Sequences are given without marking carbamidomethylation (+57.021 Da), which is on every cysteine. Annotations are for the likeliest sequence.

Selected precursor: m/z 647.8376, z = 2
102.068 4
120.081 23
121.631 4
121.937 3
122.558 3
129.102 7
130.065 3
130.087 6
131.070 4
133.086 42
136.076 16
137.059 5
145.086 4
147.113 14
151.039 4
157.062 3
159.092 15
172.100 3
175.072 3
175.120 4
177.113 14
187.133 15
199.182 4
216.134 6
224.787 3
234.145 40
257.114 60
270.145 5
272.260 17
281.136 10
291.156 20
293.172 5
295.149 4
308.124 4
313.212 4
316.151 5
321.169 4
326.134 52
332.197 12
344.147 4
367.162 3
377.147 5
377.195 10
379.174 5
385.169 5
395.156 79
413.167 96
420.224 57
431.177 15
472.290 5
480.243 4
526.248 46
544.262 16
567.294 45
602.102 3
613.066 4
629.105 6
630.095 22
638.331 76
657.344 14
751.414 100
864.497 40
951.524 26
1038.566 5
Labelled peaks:
- 120.081: Imm-F
- 129.102: y(1)-H2O
- 130.087: y(1)-NH3
- 147.113: y(1)
- 157.062: internal SS-H2O
- 159.092: Imm-W
- 175.072: internal SS
- 216.134: y(2)-H2O
- 234.145: y(2)
- 257.114: b(2)
- 316.151: a(3)
- 326.134: b(3)-H2O
- 332.197: internal LAF
- 344.147: b(3)
- 413.167: b(4)-H2O
- 420.224: y(3)
- 431.177: b(4)
- 526.248: b(5)-H2O
- 544.262: b(5)
- 567.294: y(4)
- 638.331: y(5)
- 657.344: b(6)
- 751.414: y(6)
- 864.497: y(7)
- 951.524: y(8)
- 1038.566: y(9)
Best candidate: (+27.99)-LDSSILAFWSK
Confidence: 90%
Molecular formula: C61H91N13O18
Bonds covered: 9 of 10
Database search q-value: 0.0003
Observed mass: 1293.661 Da

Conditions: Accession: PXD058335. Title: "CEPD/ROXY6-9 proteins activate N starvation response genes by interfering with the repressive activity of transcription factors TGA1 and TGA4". Sample from Arabidopsis thaliana. Recorded for this sample: strain: Col-0; material: root; treatment: biotin 150 µM, 1 h; extract: streptavidin pull-down of biotinylated proteins. enzyme=trypsin. Recorded on Q Exactive HF. Where isotope peaks gave a fragment's charge, it was converted to its singly charged m/z.